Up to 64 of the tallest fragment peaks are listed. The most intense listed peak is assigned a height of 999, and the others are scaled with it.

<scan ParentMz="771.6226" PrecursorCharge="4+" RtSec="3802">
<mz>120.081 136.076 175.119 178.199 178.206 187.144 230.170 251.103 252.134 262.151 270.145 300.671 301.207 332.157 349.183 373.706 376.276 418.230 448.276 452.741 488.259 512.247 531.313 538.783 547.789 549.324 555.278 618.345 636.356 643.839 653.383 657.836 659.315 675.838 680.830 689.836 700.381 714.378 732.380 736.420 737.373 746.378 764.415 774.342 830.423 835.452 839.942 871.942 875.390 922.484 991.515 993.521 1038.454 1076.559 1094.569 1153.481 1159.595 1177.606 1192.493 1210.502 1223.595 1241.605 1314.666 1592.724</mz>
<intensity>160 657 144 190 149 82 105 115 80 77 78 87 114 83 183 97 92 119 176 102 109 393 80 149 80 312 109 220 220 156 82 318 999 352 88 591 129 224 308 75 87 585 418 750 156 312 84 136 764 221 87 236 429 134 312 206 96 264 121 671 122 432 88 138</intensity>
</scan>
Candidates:
  (+229.16)-AFTSQASATM(+15.99)HLPATIGDYTDFYSSR (confidence 99%)
Mods: a TMT 6/10/11-plex tag on the N-terminus and oxidation on M10
Molecular formula: C133[13C]4H204N33[15N]O45S
Monoisotopic mass: 3082.4545 Da
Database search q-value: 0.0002
Protein: Fumarylacetoacetase (Fah, P35505)
Species: Mus musculus
Stretches of unproven order: P13-A14, T15-I16
Peaks accounted for: 120.081 -> F immonium, 136.076 -> Y immonium, 175.119 -> y1, 230.170 -> tag ion, 251.103 -> internal-YS, 252.134 -> internal-PAT-H2O, 262.151 -> y2, 270.145 -> internal-PAT, 301.207 -> b1, 332.157 -> y3-NH3, 349.183 -> y3, 448.276 -> b2, 512.247 -> y4, 531.313 -> b3-H2O, 549.324 -> b3, 555.278 -> internal-PATIGD, 618.345 -> b4-H2O, 636.356 -> b4, 659.315 -> y5, 680.830 -> b11-H2O²⁺, 689.836 -> b11²⁺, 736.420 -> a5, 737.373 -> b12-H2O²⁺, 746.378 -> b12²⁺, 764.415 -> b5, 774.342 -> y6, 830.423 -> b14²⁺, 835.452 -> b6, 871.942 -> b15-H2O²⁺, 875.390 -> y7, 922.484 -> b7, 993.521 -> b8, 1038.454 -> y8, 1076.559 -> b9-H2O, 1094.569 -> b9, 1153.481 -> y9, 1177.606 -> b10-CH4SO, 1192.493 -> y10-H2O, 1210.502 -> y10, 1223.595 -> b10-H2O, 1241.605 -> b10, 1314.666 -> b11-CH4SO, 1592.724 -> y14

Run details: Sample origin: Mus musculus. Experimental condition: run type: fraction series; material: liver; genotype: Hlcs floxed; time: 24 h fasted; tmt mix: eGFP-injected control and iCre-injected Hlcs liver knockout; fraction: 4. The enzyme used for digestion was trypsin. Fragmentation was carried out by HCD, with Orbitrap Fusion Lumos as the instrument.